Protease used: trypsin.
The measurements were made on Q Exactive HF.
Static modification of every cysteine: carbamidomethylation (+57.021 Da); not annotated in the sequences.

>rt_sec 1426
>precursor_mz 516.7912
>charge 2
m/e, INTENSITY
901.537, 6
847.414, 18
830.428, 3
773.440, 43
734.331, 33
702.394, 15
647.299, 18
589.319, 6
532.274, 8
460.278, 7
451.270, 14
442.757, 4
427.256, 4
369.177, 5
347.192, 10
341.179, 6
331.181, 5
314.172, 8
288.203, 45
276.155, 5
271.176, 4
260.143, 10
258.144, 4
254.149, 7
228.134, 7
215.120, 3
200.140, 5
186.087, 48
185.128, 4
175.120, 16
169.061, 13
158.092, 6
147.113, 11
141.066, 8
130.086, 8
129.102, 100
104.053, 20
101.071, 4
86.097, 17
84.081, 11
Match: MKALEIAEK
Est. probability: 99%
Mods: none
Molecular formula: C45H81N11O14S
Error: -0.6 ppm
Bond coverage: 8 of 8
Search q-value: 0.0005
Neutral mass: 1031.568 Da
Residues whose order the peaks leave open: none
Interpreted peaks: 84.081 = imm. K-17, 86.097 = imm. L/I, 104.053 = imm. M, 129.102 = y1-18, 130.086 = y1-17, 147.113 = y1, 258.144 = y2-18, 260.143 = b2, 276.155 = y2, 314.172 = int(ALE), 331.181 = b3, 347.192 = y3, 427.256 = int(ALEI), 442.757 = y8-17^2, 451.270 = y8^2, 460.278 = y4, 589.319 = y5, 702.394 = y6, 773.440 = y7, 901.537 = y8